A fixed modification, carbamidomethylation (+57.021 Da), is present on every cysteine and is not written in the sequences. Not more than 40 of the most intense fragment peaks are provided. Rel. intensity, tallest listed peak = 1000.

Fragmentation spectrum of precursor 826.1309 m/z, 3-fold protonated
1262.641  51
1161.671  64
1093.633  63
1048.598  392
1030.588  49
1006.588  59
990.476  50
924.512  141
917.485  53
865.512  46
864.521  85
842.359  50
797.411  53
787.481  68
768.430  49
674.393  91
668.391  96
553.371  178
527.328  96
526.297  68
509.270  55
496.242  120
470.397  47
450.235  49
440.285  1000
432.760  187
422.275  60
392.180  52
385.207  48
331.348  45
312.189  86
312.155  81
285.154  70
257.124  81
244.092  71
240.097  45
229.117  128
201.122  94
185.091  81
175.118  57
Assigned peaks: y4 at 440.29, y5 +I at 553.37, y6 +D at 668.39, y8 +PV at 864.52, y8++ at 432.76, y10 +PS at 1048.60, y11 +L at 1161.67, b3 +GVQ at 285.15, b5 +QL at 526.30, b9 at 924.51, y4-H2O at 422.28, y10-H2O at 1030.59, b5-NH3 at 509.27, int PS at 185.09, int LD-CO at 201.12, int LD at 229.12, int QQ at 257.12, int PVD at 312.16, int DAVV at 385.21, int VEY at 392.18
Call: GVQQLLDAVVEYLPSPVDIPPVK
Est. probability: 90%
Calculated monoisotopic mass: 2475.3625 Da
Intensity explained: 71%
Backbone bonds with an ion: 9 of 22
Protein: Elongation factor G (fusA, A0A0K2G9I2)
Order not fixed by the main ion series: G1-Q3, Q4-L5, L6-V9, V10-Y12, P14-S15, P16-V17, P20-K23

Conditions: This one is from Nitrospira moscoviensis. Experimental condition: run type: fraction series; strain: M-1; genome: NZ_CP011801.1; material: cells; medium: NOB mineral salts medium with nitrite; setting: membrane bioreactor, steady state; extract: soluble protein fraction, high pH reversed-phase fractionated; fraction: high pH fraction 7. Peptides were generated by digestion with trypsin. MS instrument: Q Exactive.